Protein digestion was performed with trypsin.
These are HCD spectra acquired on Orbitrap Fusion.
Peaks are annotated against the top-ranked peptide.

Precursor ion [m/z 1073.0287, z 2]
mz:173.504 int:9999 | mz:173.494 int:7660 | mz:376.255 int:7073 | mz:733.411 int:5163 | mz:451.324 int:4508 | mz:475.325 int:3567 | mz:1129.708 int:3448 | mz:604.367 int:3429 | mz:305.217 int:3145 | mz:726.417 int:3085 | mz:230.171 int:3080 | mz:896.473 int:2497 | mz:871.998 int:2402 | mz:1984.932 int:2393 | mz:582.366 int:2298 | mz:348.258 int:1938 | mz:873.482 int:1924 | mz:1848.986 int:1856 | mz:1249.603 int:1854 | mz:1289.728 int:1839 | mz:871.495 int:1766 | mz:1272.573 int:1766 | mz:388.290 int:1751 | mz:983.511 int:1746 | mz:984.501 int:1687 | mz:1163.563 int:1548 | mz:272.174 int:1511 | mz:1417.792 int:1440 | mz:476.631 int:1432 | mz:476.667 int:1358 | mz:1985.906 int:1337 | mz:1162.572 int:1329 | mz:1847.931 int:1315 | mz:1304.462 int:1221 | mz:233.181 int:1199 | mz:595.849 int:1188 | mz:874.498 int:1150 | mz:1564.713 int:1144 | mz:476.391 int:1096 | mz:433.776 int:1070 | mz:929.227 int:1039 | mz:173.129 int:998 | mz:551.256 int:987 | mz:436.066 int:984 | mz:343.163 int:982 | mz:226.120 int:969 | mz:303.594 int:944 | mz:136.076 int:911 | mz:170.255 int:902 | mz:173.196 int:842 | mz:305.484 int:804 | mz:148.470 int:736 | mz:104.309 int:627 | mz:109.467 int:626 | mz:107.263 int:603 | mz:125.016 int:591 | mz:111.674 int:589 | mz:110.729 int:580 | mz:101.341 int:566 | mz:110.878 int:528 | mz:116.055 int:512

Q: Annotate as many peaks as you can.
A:
imm(Y): 136.076
intact tag: 305.217
a1: 348.258
b1: 376.255
y1: 451.324
b2: 475.325
y2: 582.366
b3: 604.367
y4: 726.417
b4: 733.411
y5: 873.482
b5: 896.473
b6: 983.511
y7: 1162.572
y8: 1249.603
b8: 1272.573

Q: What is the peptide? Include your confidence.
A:
- [TMTpro]-AVEEYSC[Carbamidomethyl]EFGSMK[TMTpro] - almost certain, 99%

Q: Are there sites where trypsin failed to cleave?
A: No, none.

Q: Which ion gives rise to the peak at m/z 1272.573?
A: m/z 1272.573: b8, the first 8 residues (AVEEYSCE), charge 1+.